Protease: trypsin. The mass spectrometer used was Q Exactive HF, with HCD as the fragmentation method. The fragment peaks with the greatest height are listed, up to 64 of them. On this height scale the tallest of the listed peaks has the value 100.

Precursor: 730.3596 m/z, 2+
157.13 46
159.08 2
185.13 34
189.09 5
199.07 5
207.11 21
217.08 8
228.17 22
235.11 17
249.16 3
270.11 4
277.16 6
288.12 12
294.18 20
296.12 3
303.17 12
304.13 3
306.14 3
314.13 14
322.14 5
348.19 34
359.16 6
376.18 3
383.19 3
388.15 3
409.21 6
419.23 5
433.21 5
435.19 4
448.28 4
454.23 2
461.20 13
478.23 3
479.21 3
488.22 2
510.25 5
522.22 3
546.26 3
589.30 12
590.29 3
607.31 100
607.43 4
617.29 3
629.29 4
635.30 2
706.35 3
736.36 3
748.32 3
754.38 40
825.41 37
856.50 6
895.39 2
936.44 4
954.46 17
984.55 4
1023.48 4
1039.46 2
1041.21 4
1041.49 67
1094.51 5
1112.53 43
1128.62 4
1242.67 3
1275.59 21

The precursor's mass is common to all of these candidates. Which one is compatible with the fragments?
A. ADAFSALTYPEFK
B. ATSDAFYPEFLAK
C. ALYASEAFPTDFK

Option: C; peptide: ALYASEAFPTDFK. Count the b and y ions that match: 1 for A, 0 for B and 15 for C.

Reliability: 99%
Peak labels:
607.31 y5
1041.49 y9
157.13 a2
1112.53 y10
754.38 y6
825.41 y7
185.13 b2
348.19 b3
207.11 int. YA-CO
1275.59 y11
294.18 y2
954.46 y8
235.11 int. YA
314.13 int. PTD
461.20 int. FPTD
589.30 y5-H2O
288.12 int. ASE
217.08 int. SE
409.21 y3
359.16 int. ASEA
277.16 y2-NH3
322.14 int. YAS
419.23 b4
189.09 int. SE-CO
510.25 y4
199.07 int. SE-H2O
270.11 int. ASE-H2O
936.44 y8-H2O
629.29 y11-H2O++
435.19 int. SEAF
1023.48 y9-H2O
304.13 int. YAS-H2O
296.12 int. PTD-H2O
736.36 y6-H2O
617.29 b6-H2O
706.35 b7
159.08 int. AS
635.30 b6